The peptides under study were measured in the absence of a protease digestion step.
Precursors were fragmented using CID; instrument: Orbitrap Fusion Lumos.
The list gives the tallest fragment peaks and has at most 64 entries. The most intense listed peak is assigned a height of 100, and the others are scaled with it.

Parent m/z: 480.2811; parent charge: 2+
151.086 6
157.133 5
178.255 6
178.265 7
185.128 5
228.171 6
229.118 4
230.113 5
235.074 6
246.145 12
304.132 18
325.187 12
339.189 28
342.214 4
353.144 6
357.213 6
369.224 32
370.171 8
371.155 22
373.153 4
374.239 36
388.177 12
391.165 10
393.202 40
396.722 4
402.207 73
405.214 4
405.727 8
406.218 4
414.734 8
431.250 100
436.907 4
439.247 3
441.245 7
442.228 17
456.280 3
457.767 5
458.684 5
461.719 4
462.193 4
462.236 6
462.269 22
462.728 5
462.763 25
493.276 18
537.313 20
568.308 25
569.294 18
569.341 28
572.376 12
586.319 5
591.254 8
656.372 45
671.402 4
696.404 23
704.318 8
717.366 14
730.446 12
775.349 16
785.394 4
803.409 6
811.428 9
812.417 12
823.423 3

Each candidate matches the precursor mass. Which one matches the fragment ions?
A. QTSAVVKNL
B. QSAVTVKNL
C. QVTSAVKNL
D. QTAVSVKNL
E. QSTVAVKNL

A, peptide QTSAVVKNL.

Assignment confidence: 99%
Fragment matches:
ion	m/z
y2-17	229.118
b2	230.113
y2	246.145
internal VKN	342.214
y3-17	357.213
b4-18	370.171
b4-17	371.155
y3	374.239
b4	388.177
b8-18(2+)	405.727
b8-17(2+)	406.218
b8(2+)	414.734
y4-17	456.280
b6-18	568.308
b6-17	569.294
y5	572.376
b6	586.319
b7-18	696.404
y7	730.446
b8-17	811.428
Another precursor seems to contribute: GVM[Oxidation]SPPLSR/2 at m/z 480.25, with b3 304.132, b4 391.165, y5 569.341, y6 656.372, y7 803.409